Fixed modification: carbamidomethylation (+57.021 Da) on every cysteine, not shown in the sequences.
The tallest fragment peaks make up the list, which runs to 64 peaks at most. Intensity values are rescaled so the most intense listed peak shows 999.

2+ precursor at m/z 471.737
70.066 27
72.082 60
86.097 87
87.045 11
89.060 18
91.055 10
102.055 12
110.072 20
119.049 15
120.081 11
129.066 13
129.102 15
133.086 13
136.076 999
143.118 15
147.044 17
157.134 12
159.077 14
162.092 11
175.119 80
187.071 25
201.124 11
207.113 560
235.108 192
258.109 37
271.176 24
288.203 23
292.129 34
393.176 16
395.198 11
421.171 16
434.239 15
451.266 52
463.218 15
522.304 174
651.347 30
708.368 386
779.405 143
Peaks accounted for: [(175.119, "y1"), (288.203, "y2"), (451.266, "y3"), (522.304, "y4"), (651.347, "y5"), (708.368, "y6"), (779.405, "y7"), (235.108, "b2"), (292.129, "b3"), (421.171, "b4"), (271.176, "y2-NH3"), (434.239, "y3-NH3"), (207.113, "a2"), (393.176, "a4"), (129.066, "internal-AG"), (159.077, "internal-GE-CO"), (187.071, "internal-GE"), (258.109, "internal-AGE"), (86.097, "immonium L/I"), (102.055, "immonium E"), (136.076, "immonium Y")]
Proposed sequence: YAGEAYLR
Reliability: very high, 99%
Modified residues: none; Formula: C43H63N11O13; Calculated monoisotopic mass: 941.4607 Da; Intensity explained: 91%; Measured neutral mass: 941.459 Da

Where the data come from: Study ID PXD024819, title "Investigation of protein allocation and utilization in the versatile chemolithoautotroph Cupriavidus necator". Sample from Cupriavidus necator H16. Sample conditions: strain: H16 (DSM 428); genome: GCA_000009285.2; material: whole cells; setting: chemostat steady state; medium: minimal medium, ammonium limitation (fructose carbon source); dilution rate: 0.25 per hour. Peptides were produced with trypsin as the protease. Fragmentation: HCD; instrument: Q Exactive HF.